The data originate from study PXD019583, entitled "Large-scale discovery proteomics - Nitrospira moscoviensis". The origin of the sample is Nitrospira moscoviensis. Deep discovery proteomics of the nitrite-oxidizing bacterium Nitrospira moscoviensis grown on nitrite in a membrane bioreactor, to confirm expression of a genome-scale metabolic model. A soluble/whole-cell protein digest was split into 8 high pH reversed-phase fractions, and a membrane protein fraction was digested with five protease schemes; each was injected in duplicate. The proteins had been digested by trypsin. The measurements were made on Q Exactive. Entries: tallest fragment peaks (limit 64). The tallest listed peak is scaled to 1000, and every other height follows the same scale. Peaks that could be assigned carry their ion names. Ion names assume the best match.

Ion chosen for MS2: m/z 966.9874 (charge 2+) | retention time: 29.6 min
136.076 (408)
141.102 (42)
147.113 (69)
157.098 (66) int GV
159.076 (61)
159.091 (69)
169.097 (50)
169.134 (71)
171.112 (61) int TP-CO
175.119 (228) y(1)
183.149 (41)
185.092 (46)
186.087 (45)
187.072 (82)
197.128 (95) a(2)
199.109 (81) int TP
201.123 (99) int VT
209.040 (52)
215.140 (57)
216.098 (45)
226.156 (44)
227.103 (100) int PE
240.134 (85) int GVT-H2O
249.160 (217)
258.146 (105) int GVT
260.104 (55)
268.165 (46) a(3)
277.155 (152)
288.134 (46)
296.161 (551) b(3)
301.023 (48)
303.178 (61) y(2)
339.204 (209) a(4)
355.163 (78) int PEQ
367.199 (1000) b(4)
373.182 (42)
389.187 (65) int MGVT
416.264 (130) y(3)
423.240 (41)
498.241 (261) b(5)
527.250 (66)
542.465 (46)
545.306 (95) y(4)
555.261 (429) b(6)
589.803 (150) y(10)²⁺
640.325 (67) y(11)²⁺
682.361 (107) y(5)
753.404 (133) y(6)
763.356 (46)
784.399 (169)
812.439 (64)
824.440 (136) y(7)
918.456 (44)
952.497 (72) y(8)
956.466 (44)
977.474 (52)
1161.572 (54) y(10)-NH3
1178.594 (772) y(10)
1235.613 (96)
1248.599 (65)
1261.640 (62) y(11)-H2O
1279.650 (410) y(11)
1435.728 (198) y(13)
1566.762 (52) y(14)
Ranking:
1) [Gln->pyro-Glu]-QIAAMGVTPEQAAHEIQR	99%
PTMs: cyclisation to pyroglutamate on the N-terminus
Precursor mass error: +4.1 ppm
Bonds covered: 14 of 17
Organism: Nitrospira moscoviensis
Precursor neutral mass: 1931.960 Da